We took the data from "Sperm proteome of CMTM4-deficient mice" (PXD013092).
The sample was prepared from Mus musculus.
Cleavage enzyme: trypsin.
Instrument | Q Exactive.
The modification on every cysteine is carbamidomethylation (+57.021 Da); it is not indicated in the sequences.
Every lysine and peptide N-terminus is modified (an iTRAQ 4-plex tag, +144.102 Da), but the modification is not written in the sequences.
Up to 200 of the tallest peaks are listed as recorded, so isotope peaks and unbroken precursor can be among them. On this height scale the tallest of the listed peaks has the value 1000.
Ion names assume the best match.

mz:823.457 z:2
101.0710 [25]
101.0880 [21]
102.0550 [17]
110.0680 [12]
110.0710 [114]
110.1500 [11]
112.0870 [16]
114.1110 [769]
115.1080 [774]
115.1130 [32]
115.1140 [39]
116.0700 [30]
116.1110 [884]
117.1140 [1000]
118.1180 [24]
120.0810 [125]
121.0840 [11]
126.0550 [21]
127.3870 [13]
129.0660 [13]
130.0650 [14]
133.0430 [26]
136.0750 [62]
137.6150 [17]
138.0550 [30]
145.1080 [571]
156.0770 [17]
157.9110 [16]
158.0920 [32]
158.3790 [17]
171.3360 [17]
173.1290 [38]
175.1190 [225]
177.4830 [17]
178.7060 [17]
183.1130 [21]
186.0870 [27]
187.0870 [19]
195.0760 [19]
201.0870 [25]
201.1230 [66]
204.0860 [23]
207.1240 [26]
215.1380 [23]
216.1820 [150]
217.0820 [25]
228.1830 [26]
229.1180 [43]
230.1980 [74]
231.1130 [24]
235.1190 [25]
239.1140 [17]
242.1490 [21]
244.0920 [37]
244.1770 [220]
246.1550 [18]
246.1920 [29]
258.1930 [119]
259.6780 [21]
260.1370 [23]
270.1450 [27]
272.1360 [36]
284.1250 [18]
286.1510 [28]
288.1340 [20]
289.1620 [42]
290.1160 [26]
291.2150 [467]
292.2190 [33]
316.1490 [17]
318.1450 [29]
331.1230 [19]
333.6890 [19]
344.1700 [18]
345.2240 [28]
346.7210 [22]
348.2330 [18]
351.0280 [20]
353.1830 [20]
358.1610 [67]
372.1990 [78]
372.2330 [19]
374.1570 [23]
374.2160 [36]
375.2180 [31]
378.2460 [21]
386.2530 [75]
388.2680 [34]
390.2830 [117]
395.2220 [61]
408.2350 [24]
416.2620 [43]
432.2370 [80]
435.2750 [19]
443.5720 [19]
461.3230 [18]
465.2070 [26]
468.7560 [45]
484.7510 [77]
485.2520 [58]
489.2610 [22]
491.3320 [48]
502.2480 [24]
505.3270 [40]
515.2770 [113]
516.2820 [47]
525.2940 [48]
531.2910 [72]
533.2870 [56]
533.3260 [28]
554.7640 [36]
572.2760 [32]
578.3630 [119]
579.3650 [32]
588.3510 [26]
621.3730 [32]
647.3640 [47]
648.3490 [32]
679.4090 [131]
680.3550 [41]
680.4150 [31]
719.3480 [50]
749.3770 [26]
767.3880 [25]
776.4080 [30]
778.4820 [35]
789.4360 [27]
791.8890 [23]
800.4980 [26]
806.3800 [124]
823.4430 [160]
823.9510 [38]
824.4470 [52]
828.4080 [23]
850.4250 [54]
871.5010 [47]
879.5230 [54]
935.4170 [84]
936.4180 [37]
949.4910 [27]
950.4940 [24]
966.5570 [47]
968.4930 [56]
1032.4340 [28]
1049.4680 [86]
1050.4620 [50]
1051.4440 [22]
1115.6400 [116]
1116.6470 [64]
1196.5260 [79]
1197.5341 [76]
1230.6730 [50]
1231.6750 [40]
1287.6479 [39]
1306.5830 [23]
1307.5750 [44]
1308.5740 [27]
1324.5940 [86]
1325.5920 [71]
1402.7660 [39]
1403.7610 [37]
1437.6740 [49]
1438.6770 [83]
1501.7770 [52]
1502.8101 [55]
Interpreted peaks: 291.2150 is y1 +K | 390.2830 is y2 +V | 491.3320 is y3 +T | 578.3630 is y4 +S | 679.4090 is y5 +T | 778.4820 is y6 +V | 879.5230 is y7 +T | 966.5570 is y8 +S | 244.1770 is b1 +V | 432.2370 is b3 +MG | 533.2870 is b4 +T | 680.3550 is b5 +F | 767.3880 is b6 +S | 515.2770 is b4-H2O | 749.3770 is b6-H2O | 850.4250 is b7-H2O | 949.4910 is b8-H2O | 216.1820 is a1 | 290.1160 is int MGT | 120.0810 is imm. F | 145.1080 is intact tag | 114.1110 is tag reporter | 115.1080 is tag reporter | 115.1130 is tag reporter | 115.1140 is tag reporter | 116.1110 is tag reporter | 117.1140 is tag reporter | 118.1180 is tag reporter isotope | 121.0840 is imm. F isotope | 292.2190 is y1 isotope | 516.2820 is b4-H2O isotope | 579.3650 is y4 isotope | 680.4150 is y5 isotope | 950.4940 is b8-H2O isotope
Top hit: VMGTFSTVTSTVK
Conf.: very high, 99%
Modified residues: only the fixed ones
Share of listed intensity explained: 55%
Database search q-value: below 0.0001
From protein: Signal recognition particle receptor subunit alpha (Srpra, Q9DBG7)
Organism: Mus musculus
Neutral mass: 1644.899 Da
Residues whose order the peaks leave open: M2-G3